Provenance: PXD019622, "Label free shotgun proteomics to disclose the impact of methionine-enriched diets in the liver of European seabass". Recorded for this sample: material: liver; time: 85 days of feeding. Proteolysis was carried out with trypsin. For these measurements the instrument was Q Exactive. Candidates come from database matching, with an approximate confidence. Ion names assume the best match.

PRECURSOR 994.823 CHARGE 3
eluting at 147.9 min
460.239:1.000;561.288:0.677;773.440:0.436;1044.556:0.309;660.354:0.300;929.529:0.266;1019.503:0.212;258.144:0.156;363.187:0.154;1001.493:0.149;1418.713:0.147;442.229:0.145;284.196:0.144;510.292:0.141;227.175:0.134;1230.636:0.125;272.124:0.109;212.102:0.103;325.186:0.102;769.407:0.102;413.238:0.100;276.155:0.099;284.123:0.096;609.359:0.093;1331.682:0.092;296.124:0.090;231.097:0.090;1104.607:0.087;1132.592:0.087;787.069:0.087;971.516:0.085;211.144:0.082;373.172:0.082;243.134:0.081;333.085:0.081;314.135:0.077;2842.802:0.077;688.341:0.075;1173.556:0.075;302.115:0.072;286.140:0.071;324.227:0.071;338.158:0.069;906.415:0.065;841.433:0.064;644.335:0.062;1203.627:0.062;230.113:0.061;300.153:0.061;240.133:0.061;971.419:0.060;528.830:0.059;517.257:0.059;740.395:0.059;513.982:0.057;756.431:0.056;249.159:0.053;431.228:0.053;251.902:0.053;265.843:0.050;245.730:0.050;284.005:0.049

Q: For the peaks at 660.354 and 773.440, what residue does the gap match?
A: A residue mass of 113.084, that of leucine or isoleucine (L/I), matches the observed gap of 113.086.

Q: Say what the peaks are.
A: 276.155: y(2) | 363.187: y(3) | 460.239: y(4) | 561.288: y(5) | 660.354: y(6) | 773.440: y(7) | 929.529: y(9) | 1044.556: y(10) | 1230.636: y(11) | 1331.682: y(12) | 1418.713: y(13) | 227.175: b(2) | 284.196: b(3) | 769.407: b(8) | 1019.503: b(10) | 1132.592: b(11) | 1203.627: b(12) | 258.144: y(2)-H2O | 442.229: y(4)-H2O | 1001.493: b(10)-H2O | 231.097: int(TE) | 243.134: int(LE) | 272.124: int(DGV) | 286.140: int(TPS) | 296.124: int(PSE-H2O) | 300.153: int(GLE) | 302.115: int(WD) | 314.135: int(PSE) | 413.238: int(LGLE)

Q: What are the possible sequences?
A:
#1 ILGLEGDASYLATEMSTWDGVIVTPSEK - 99%

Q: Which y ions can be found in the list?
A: y2, y3, y4, y5, y6, y7, y9, y10, y11, y12 and y13.

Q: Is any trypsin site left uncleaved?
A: No missed cleavages.

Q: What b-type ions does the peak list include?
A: b2, b3, b8, b10, b11 and b12.